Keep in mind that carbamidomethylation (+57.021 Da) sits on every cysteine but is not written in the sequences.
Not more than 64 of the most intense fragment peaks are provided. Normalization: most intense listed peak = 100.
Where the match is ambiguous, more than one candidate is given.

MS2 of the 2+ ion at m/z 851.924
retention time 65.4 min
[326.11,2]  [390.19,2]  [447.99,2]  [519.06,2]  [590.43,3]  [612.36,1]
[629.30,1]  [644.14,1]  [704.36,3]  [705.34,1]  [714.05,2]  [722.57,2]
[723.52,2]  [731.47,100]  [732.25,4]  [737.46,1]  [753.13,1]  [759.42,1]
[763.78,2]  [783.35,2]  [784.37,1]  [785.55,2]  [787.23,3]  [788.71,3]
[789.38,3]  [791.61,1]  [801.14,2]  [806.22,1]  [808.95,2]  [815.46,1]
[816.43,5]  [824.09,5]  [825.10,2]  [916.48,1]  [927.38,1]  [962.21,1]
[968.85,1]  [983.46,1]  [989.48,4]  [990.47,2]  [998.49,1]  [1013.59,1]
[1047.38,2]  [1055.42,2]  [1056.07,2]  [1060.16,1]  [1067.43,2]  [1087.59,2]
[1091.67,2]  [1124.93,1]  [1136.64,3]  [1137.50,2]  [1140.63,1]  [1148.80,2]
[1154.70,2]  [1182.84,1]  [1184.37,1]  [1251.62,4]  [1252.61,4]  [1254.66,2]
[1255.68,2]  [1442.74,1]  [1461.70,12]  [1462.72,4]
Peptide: LQPLDFK(fo)ENAEQSR [fairly confident, 85%]; something unlisted [doubtful, 15%]
Calculated mass: 1701.8322 Da
Cleavages seen: 6 of 13
Protein match: Antithrombin-III (SERPINC1, P01008)
Location: 202-215
Species: Homo sapiens
Observed mass: 1701.833 Da
Annotation: {"y5": 590.43, "y6": 704.36, "y6 isotope": 705.34, "y12-H2O^2": 722.57, "y12^2": 731.47, "y7-NH3": 816.43, "y8": 989.48, "y8 isotope": 990.47, "y9": 1136.64, "y9 isotope": 1137.50, "y10": 1251.62, "y10 isotope": 1252.61, "y12": 1461.70, "y12 isotope": 1462.72}

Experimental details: Biological source: Homo sapiens. Sample conditions: material: blood plasma, immunodepleted of 14 abundant proteins. The peptides come from proteins digested with trypsin. The spectra come from LTQ Orbitrap Elite, and fragmentation was by CID. Fragment m/z values are accurate only to about 0.5.